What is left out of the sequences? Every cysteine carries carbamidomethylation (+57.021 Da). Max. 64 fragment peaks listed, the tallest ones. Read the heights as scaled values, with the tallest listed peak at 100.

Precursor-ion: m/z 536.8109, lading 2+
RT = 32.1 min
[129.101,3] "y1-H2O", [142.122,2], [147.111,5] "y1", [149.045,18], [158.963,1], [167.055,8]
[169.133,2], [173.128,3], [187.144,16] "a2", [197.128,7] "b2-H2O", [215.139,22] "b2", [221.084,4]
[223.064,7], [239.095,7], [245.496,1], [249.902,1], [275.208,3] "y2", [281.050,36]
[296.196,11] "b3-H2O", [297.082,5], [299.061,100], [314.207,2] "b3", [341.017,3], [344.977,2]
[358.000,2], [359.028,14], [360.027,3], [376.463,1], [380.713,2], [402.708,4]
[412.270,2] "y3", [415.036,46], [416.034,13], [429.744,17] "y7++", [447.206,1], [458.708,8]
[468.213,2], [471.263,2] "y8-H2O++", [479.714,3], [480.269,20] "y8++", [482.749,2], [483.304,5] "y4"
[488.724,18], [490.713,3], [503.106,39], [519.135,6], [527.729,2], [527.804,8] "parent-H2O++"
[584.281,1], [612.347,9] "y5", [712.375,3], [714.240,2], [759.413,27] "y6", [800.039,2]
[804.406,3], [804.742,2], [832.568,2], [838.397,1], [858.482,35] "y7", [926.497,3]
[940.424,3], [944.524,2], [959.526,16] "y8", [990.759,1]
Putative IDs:
- ITVFEAHKK: 0.99
Chemical formula: C50H81N13O13 | Precursor error: -0.4 ppm | Share of listed intensity explained: 35% | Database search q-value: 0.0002 | Protein: Pre-mRNA-splicing factor sap61 (sap61, O59706) | Neutral mass: 1071.607 Da | Order not shown by the fragments: none

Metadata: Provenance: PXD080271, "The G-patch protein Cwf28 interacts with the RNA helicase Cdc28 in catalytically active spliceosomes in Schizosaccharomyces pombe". The sample comes from Schizosaccharomyces pombe. Tandem affinity purification of Cwf28-TAP complexes; DTT reduction, iodoacetamide alkylation, overnight trypsin digestion, C18 microtip cleanup; nanoLC C18 60-min gradient on Orbitrap Elite, DDA Top15 HCD; technical duplicates; MaxQuant iBAQ. Proteolysis: trypsin. Note that the data were acquired on LTQ Orbitrap Elite with HCD fragmentation.